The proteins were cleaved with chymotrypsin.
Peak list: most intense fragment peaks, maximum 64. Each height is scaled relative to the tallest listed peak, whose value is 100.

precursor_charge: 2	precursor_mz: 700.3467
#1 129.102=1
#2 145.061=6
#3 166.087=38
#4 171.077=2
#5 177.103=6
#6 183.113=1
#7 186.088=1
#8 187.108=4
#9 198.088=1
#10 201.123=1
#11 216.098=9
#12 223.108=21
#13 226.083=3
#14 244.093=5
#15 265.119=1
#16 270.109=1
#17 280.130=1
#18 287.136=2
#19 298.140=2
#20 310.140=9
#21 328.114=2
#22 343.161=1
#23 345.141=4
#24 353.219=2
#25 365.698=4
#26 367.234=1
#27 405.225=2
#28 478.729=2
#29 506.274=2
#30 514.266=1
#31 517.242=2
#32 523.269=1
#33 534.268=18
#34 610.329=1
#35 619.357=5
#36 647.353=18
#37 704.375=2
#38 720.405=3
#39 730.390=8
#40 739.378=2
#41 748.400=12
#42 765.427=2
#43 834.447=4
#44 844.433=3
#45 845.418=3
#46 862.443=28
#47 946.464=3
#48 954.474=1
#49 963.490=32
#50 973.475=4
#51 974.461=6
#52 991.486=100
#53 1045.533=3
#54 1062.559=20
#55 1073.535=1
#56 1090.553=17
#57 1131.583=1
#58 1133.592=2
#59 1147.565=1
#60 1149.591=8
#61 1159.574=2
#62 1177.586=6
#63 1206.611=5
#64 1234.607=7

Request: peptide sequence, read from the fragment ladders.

The neutral mass calculated from the precursor m/z 700.3467 and charge 2+ is 1398.679 Da.

The y ladder begins at 19.018 (water plus a proton) and is read from the C-terminus:
y1 166.087: +147.069 = F
y2 223.108: +57.021 = G
y3 310.140: +87.032 = S
Final y -> MH+: 1089.55 = an unassigned stretch

b ladder, starting at 1.007 for a proton, read from the N-terminus:
b? 405.225: +404.218 = an unassigned stretch
b? 534.268: +129.043 = E
b? 647.353: +113.085 = L/I
b? 748.400: +101.047 = T
b? 862.443: +114.043 = N
b? 991.486: +129.043 = E
b? 1090.553: +99.067 = V
b? 1177.586: +87.033 = S
b? 1234.607: +57.021 = G
Whole peptide (MH+, less water) minus the last b ion: 147.07 = F

So far the sequence reads {404.218}ELTNEVSGF, with masses in place of the unread parts. Mass does not tell L from I, so L stands for either.

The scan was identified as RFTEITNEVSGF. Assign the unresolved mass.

- RFT: calculated 404.217, observed 404.218
Its calculated mass is 1398.678 Da, and the precursor gives 1398.679.

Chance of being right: 99%
Assignments: y1 = 166.087 | y2 = 223.108 | y3 = 310.140 | b3 = 405.225 | b4 = 534.268 | b5 = 647.353 | b6 = 748.400 | b7 = 862.443 | b8 = 991.486 | b9 = 1090.553 | b10 = 1177.586 | b11 = 1234.607 | b4-NH3 = 517.242 | b6-H2O = 730.390 | b6-H2O 2+ = 365.698 | b7-H2O = 844.433 | b7-NH3 = 845.418 | b8-H2O = 973.475 | b8-NH3 = 974.461 | b9-NH3 = 1073.535 | b10-H2O = 1159.574 | a4 = 506.274 | a5 = 619.357 | a6 = 720.405 | a7 = 834.447 | a8 = 963.490 | a9 = 1062.559 | a10 = 1149.591 | a11 = 1206.611 | int SG = 145.061 | int VS = 187.108 | int TN-H2O = 198.088 | int TN = 216.098 | int NE-H2O = 226.083 | int NE = 244.093 | int NEV = 343.161 | int TNE = 345.141